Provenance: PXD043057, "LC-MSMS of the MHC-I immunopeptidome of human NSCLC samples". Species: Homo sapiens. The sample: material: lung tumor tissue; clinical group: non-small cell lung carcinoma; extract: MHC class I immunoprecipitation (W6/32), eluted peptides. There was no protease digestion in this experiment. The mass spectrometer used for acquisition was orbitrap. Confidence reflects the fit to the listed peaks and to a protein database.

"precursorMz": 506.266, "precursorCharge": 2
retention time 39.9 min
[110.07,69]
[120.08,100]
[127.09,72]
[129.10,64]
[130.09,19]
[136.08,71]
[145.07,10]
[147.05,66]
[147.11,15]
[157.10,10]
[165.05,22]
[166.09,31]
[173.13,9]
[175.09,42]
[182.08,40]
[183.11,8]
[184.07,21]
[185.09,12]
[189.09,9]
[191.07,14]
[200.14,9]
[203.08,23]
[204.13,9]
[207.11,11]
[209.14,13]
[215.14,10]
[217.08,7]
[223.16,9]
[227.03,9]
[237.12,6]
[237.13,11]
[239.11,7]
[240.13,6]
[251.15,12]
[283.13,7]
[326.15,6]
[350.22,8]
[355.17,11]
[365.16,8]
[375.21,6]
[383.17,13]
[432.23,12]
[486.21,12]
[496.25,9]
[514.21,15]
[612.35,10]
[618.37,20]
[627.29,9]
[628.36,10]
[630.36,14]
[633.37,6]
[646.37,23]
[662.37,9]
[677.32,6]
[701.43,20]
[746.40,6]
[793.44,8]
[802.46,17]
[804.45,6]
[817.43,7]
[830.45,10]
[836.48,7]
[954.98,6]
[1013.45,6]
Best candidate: FQRLTPSY
Assignment confidence: high, 90%
Chemical formula: C47H70N12O13; Calculated monoisotopic mass: 1010.5185 Da; Backbone bonds with an ion: 3 of 7; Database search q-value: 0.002; Source protein: Transcriptional regulator ERG (ERG, P11308); Location: 176-183; Species: Homo sapiens
Annotation:
[110.07,69] <?>
[120.08,100] <imm F>
[127.09,72] <?>
[129.10,64] <?>
[130.09,19] <?>
[136.08,71] <imm Y>
[145.07,10] <?>
[147.05,66] <?>
[147.11,15] <?>
[157.10,10] <?>
[165.05,22] <?>
[166.09,31] <?>
[173.13,9] <?>
[175.09,42] <?>
[182.08,40] <y1>
[183.11,8] <?>
[184.07,21] <?>
[185.09,12] <?>
[189.09,9] <?>
[191.07,14] <?>
[200.14,9] <?>
[203.08,23] <?>
[204.13,9] <?>
[207.11,11] <?>
[209.14,13] <?>
[215.14,10] <?>
[217.08,7] <?>
[223.16,9] <?>
[227.03,9] <?>
[237.12,6] <?>
[237.13,11] <?>
[239.11,7] <?>
[240.13,6] <?>
[251.15,12] <?>
[283.13,7] <?>
[326.15,6] <?>
[350.22,8] <?>
[355.17,11] <?>
[365.16,8] <?>
[375.21,6] <?>
[383.17,13] <?>
[432.23,12] <b3>
[486.21,12] <?>
[496.25,9] <?>
[514.21,15] <?>
[612.35,10] <?>
[618.37,20] <a5>
[627.29,9] <?>
[628.36,10] <b5-H2O>
[630.36,14] <?>
[633.37,6] <?>
[646.37,23] <b5>
[662.37,9] <?>
[677.32,6] <?>
[701.43,20] <?>
[746.40,6] <?>
[793.44,8] <?>
[802.46,17] <a7>
[804.45,6] <?>
[817.43,7] <?>
[830.45,10] <b7>
[836.48,7] <?>
[954.98,6] <?>
[1013.45,6] <?>